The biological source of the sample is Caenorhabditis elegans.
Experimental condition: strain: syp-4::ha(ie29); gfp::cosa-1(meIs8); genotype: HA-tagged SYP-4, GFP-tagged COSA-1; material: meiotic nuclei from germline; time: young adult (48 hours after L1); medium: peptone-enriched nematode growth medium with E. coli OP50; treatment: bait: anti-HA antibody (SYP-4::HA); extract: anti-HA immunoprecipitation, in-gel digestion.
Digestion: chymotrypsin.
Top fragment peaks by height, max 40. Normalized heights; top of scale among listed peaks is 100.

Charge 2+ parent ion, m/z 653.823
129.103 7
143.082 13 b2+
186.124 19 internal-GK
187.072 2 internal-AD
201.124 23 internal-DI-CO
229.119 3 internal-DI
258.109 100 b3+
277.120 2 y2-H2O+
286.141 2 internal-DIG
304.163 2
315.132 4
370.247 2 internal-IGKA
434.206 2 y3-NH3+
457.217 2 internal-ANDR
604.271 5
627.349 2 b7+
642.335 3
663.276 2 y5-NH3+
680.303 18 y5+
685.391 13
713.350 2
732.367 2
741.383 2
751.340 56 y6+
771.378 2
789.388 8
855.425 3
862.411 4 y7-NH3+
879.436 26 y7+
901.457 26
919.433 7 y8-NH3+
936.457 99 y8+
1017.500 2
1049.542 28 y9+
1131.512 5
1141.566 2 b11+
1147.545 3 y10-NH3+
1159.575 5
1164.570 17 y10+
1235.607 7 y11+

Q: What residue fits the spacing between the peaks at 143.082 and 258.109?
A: The gap is 115.027, which matches aspartate (D), residue mass 115.027.

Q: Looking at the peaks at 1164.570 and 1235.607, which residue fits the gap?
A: The match is alanine (A): gap 71.037, residue mass 71.037.

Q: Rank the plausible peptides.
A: {"AADIGKANDREF": 0.99}

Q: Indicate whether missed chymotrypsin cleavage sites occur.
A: No.

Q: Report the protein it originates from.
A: ADP/ATP translocase (Q17407), residues 146 to 157 (not unique: other genes encoding it, 1).

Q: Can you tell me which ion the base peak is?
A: The peak at m/z 258.109 is assigned to b3+, which represents the first 3 residues (AAD), charge 1+.